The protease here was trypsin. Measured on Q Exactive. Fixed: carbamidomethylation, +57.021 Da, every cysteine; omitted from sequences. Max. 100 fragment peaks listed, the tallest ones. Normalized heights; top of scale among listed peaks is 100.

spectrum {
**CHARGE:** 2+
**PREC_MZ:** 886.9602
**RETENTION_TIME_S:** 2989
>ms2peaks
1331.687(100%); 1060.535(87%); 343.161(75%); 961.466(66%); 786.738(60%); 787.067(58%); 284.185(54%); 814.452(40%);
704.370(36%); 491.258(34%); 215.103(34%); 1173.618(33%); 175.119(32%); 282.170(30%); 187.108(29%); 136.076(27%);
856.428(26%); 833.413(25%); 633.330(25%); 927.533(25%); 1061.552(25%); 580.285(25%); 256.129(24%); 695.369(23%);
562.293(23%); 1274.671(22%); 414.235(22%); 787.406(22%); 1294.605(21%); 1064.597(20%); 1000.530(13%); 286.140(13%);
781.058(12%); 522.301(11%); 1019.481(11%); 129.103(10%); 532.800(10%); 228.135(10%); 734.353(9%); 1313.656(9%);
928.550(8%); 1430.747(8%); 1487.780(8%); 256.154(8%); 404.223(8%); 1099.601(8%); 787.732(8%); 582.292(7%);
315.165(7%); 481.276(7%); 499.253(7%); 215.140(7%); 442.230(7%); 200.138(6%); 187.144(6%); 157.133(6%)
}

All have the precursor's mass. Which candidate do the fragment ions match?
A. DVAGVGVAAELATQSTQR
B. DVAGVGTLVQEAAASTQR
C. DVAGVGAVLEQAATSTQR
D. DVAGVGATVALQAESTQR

B

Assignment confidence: secure
Peak annotations:
- y1, 175.119
- a2, 187.108
- int(TL-CO), 187.144
- int(VQ-CO), 200.138
- b2, 215.103
- int(TL), 215.140
- int(VQ), 228.135
- b3, 286.140
- a4, 315.165
- b4, 343.161
- y3, 404.223
- a5, 414.235
- b5, 442.230
- y4, 491.258
- b6, 499.253
- y5, 562.293
- b7-H2O, 582.292
- y6, 633.330
- b8-H2O, 695.369
- y7, 704.370
- y8, 833.413
- y9, 961.466
- y10, 1060.535
- y11, 1173.618
- y12, 1274.671
- y13, 1331.687
- y14, 1430.747
- y15, 1487.780